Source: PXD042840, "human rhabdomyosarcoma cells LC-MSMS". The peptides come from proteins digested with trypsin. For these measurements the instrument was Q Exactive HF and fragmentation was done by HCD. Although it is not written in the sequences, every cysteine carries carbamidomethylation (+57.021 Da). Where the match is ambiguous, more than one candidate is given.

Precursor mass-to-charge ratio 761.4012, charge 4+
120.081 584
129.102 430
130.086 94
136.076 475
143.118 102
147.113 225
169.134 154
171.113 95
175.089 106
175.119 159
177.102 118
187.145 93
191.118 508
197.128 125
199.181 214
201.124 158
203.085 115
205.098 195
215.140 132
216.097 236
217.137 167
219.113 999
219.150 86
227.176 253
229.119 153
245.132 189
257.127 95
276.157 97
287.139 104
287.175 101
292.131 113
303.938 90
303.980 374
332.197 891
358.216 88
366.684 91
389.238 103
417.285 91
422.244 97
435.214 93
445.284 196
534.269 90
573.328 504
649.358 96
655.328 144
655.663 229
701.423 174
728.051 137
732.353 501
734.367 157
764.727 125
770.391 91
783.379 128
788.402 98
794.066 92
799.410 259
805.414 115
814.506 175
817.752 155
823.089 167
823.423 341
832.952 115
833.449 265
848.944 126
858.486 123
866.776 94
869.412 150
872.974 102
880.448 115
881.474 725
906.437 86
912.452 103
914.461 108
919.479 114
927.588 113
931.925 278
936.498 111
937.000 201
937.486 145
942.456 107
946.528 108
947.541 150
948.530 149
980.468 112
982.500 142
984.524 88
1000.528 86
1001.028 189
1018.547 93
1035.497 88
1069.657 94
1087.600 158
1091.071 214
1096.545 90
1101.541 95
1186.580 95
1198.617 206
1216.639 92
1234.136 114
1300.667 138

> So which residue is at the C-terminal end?
K (lysine).

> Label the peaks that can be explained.
219.113 b2, 332.197 b3, 881.474 y16++, 120.081 immonium F, 191.118 a2, 573.328 y5, 136.076 immonium Y, 129.102 y1-H2O, 823.423 y22+++ isotope, 799.410 y21+++, 227.176 int LL, 216.097 int SQ, 147.113 y1, 199.181 int LL-CO, 1091.071 y19++, 1198.617 y21++, 937.000 y17-NH3++, 445.284 b4, 1001.028 y18-NH3++, 245.132 int LM, 814.506 y7, 701.423 y6, 823.089 y22+++, 217.137 int LM-CO, 201.124 int IS, 203.085 int MA, 832.952 y15++, 1234.136 y22++, 292.131 int QY, 927.588 y8, 936.498 y17-H2O++, 175.089 int MA-CO, 872.974 y16-NH3++, 143.118 int VA-CO, 276.157 y2, 171.113 int VA, 257.127 int QQ, 866.776 y23+++, 1069.657 y10, 130.086 y1-NH3, 417.285 a4, 770.391 y20+++, 358.216 int LLM, 1000.528 y18-H2O++

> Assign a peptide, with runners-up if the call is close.
AFLLMASQYQQPHEN(deam)DVAALLKPISEK
Estimated confidence: 90%
Alternative assignments: n/a

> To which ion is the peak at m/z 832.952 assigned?
Identity of m/z 832.952: y15++ - the last 15 residues (HENDVAALLKPISEK), charge 2+.

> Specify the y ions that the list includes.
y1, y2, y5, y6, y7, y8, y10, y15, y16, y19, y20, y21, y22 and y23.